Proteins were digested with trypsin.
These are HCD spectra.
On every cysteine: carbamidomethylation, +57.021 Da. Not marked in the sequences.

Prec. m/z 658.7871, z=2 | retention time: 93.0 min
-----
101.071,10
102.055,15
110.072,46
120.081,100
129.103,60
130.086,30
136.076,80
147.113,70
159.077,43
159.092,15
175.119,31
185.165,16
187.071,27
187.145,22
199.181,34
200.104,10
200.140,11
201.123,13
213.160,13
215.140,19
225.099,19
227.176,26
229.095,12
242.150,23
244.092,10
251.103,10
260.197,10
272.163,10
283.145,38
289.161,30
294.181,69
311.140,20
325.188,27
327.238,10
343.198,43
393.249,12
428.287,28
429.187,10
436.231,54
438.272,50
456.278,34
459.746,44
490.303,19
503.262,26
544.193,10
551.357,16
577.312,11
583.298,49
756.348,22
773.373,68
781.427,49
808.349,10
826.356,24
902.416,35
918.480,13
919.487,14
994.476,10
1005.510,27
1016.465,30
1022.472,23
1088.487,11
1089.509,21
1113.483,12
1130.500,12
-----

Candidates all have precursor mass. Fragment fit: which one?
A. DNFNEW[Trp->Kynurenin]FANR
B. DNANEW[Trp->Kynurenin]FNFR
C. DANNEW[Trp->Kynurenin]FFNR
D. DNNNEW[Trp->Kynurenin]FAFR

Best fit: C

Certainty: probable
Fragment matches: [(175.12, "y1"), (289.16, "y2"), (436.23, "y3"), (583.30, "y4"), (773.37, "y5"), (902.42, "y6"), (1016.47, "y7"), (1130.50, "y8"), (187.07, "b2"), (756.35, "y5-NH3"), (1113.48, "y8-NH3"), (159.08, "a2"), (102.06, "imm(E)"), (120.08, "imm(F)"), (159.09, "imm(W)")]